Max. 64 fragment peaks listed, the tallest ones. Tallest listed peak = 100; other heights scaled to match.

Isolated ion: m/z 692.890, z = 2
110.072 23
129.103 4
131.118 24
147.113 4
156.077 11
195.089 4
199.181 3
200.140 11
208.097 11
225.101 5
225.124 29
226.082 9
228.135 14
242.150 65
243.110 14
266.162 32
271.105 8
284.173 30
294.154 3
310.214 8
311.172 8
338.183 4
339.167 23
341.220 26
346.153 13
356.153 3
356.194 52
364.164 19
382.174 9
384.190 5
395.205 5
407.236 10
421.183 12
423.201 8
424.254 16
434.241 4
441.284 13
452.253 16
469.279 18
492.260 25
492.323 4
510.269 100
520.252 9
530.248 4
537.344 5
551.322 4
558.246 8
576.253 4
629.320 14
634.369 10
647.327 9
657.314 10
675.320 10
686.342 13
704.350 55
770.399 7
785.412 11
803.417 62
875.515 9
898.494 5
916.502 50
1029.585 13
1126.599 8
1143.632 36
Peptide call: LQNLLVGHPEHK
Probability correct: 0.99
Modifications: none; Calculated mass: 1383.7623 Da; Cleavages seen: 9 of 11; From protein: Hsp70-binding protein 1 (HSPBP1, Q9NZL4); Location: 254-265; Species: Homo sapiens; Observed mass: 1383.765 Da; Order taken from the database: L1-Q2, P9-E10
Matched peaks: 510.269 is y4, 242.150 is b2, 803.417 is y7, 704.350 is y6, 356.194 is b3, 916.502 is y8, 1143.632 is y10, 266.162 is y2-H2O, 284.173 is y2, 225.124 is b2-NH3, 341.220 is internal NLL, 492.260 is y4-H2O, 110.072 is imm(H), 339.167 is b3-NH3, 364.164 is internal HPE, 469.279 is b4, 452.253 is b4-NH3, 629.320 is y5-H2O, 243.110 is internal QN, 228.135 is internal NL, 346.153 is internal HPE-H2O, 1029.585 is y9, 686.342 is y6-H2O, 441.284 is a4, 421.183 is internal GHPE, 200.140 is internal NL-CO, 785.412 is y7-H2O, 875.515 is b8, 647.327 is y5, 1126.599 is y10-NH3, 395.205 is y3-H2O, 898.494 is y8-H2O, 338.183 is b3-H2O, 129.103 is y1-H2O, 195.089 is internal GH, 147.113 is y1

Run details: Source species: Homo sapiens. Fragmentation used: HCD.